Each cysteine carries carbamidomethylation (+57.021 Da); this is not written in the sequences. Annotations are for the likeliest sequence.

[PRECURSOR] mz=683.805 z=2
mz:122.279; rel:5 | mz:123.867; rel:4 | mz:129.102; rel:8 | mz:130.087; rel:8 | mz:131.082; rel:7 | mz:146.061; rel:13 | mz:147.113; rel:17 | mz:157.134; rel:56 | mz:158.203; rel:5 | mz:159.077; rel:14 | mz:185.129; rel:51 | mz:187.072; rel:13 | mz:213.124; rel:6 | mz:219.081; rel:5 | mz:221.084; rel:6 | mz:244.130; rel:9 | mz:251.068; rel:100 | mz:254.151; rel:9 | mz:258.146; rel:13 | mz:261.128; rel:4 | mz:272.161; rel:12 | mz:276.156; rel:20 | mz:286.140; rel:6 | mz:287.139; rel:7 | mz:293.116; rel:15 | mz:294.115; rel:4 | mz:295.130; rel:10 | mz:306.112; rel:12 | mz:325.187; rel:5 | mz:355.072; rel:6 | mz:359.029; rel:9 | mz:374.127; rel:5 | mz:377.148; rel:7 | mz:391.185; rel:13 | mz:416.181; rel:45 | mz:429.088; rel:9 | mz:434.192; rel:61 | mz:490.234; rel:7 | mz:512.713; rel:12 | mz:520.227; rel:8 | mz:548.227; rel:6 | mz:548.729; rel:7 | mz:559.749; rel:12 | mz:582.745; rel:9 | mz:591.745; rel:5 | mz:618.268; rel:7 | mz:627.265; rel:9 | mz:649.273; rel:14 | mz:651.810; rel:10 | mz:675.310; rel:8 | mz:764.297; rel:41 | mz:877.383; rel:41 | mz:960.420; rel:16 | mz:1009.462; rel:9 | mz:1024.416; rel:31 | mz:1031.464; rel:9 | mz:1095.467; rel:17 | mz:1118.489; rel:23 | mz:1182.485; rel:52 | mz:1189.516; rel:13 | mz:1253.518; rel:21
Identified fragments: y1 +K 147.113 | y2 +E 276.156 | y3 +D 391.185 | y4 +E 520.227 | y5 +E 649.273 | y6 +D 764.297 | y7 +L 877.383 | y8 +M[Oxidation] 1024.416 | y8^2+ 512.713 | y9^2+ +A 548.227 | y10 +S 1182.485 | y10^2+ 591.745 | y11 +A 1253.518 | y11^2+ 627.265 | b2 +IA 185.129 | b3 +S 272.161 | b5 +AM[Oxidation] 490.234 | y1-H2O 129.102 | y1-NH3 130.087 | y2-H2O 258.146 | y8-CH4SO 960.420 | y10-CH4SO 1118.489 | y10-CH4SO^2+ 559.749 | y10-H2O^2+ 582.745 | b3-H2O 254.151 | b4-H2O 325.187 | a2 157.134 | p-CH4SO^2+ 651.810 | internal-AS-CO 131.082 | internal-AS 159.077 | internal-AM[Oxidation] 219.081 | internal-M[Oxidation]L 261.128 | internal-SAM[Oxidation] 306.112 | internal-ASAM[Oxidation] 377.148 | y9^2+ 13C 548.729
Match: IASAM[Oxidation]LDEEDEK (99%)
Elemental formula: C55H91N13O25S
Monoisotopic mass: 1365.5970 Da
Matched intensity: 59%
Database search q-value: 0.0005
Protein's organism: Aspergillus oryzae
Observed mass: 1365.595 Da

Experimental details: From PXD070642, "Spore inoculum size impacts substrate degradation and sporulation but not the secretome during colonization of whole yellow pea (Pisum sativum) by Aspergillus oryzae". Organisms in this study: Lathyrus oleraceus and Aspergillus oryzae RIB40. Conditions of this sample: material: aqueous extract of colonized pea; time: 7 days; medium: whole yellow pea (solid-state fermentation). Enzyme used for proteolysis: trypsin. For these measurements the instrument was Orbitrap Exploris 480.